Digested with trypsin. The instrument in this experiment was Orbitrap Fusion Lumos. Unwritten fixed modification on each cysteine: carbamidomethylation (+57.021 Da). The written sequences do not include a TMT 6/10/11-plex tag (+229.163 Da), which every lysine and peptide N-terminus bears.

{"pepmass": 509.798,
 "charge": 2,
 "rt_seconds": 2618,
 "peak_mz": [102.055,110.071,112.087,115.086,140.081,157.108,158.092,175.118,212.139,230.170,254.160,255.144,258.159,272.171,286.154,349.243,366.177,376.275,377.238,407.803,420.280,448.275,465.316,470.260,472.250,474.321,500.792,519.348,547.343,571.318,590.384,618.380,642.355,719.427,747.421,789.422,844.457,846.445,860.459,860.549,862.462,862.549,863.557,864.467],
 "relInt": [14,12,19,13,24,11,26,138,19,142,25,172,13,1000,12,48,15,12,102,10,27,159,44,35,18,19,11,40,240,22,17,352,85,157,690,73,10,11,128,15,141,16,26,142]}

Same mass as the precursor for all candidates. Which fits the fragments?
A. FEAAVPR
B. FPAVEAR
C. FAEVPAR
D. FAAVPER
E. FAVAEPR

E, which is FAVAEPR. Matched b and y ions per candidate: 5 for A, 3 for B, 5 for C, 6 for D and 10 for E.

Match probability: 0.99
Fragment annotation:
E immonium: 102.055
R-NH3 immonium: 112.087
y_1-H2O: 157.108
y_1-NH3: 158.092
y_1: 175.118
tag ion: 230.170
y_2-H2O: 254.160
y_2-NH3: 255.144
y_2: 272.171
a_1: 349.243
b_1: 377.238
a_2: 420.280
b_2: 448.275
y_4: 472.250
prec-H2O++: 500.792
a_3: 519.348
b_3: 547.343
y_5: 571.318
a_4: 590.384
b_4: 618.380
y_6: 642.355
a_5: 719.427
b_5: 747.421